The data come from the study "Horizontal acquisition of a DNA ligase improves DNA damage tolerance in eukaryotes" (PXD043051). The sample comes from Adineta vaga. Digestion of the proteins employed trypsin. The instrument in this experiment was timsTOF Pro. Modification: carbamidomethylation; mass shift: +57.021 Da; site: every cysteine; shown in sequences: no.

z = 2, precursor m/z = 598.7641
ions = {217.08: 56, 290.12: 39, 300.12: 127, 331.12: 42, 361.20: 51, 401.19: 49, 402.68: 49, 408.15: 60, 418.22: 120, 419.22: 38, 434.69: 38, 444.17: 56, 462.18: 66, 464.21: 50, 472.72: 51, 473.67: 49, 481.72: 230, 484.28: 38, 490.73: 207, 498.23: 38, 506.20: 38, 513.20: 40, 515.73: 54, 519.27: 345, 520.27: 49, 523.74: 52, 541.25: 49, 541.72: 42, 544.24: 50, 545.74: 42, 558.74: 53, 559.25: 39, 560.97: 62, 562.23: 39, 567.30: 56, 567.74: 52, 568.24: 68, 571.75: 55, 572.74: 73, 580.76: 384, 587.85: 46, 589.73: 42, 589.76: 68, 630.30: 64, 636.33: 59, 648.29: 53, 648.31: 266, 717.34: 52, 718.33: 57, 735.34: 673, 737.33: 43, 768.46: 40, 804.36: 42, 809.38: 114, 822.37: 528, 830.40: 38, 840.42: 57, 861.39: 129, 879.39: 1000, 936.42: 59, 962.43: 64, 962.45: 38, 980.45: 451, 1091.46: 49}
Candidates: unknown
Precursor neutral mass: 1195.514 Da